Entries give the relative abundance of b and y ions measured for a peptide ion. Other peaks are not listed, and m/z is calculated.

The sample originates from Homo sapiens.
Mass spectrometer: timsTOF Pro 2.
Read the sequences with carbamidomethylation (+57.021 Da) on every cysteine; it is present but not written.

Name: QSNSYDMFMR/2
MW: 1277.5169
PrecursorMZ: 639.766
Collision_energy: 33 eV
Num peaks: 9
306.159 57 y2
453.228 57 y3
584.268 36 y4
695.263 3 b6
699.295 100 y5
862.359 44 y6
949.391 26 y7
1063.434 16 y8
1150.466 31 y9

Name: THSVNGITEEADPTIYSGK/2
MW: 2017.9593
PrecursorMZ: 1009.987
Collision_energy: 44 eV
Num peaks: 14
291.166 100 y3
326.146 37 b3
539.257 55 b5
596.279 70 b6
709.363 38 b7
765.414 46 y7
880.441 68 y8
939.453 22 b9
951.478 41 y9
1068.496 3 b10
1080.521 40 y10
1209.563 28 y11
1254.560 30 b12
1310.611 21 y12

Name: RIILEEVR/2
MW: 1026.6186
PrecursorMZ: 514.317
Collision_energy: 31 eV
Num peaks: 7
274.187 62 y2
403.230 100 y3
496.361 45 b4
754.446 93 b6
758.441 48 y6
853.514 68 b7
871.525 50 y7

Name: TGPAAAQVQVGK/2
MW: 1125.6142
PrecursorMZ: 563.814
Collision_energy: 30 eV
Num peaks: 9
327.166 100 b4
398.203 75 b5
431.261 43 y4
696.367 60 b8
729.425 88 y7
800.462 44 y8
824.426 42 b9
871.500 58 y9
923.495 46 b10

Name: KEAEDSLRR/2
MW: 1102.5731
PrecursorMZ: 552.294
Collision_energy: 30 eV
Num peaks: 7
458.225 100 b4
531.336 95 y4
573.251 48 b5
646.363 42 y5
775.406 60 y6
846.443 10 y7
929.469 43 b8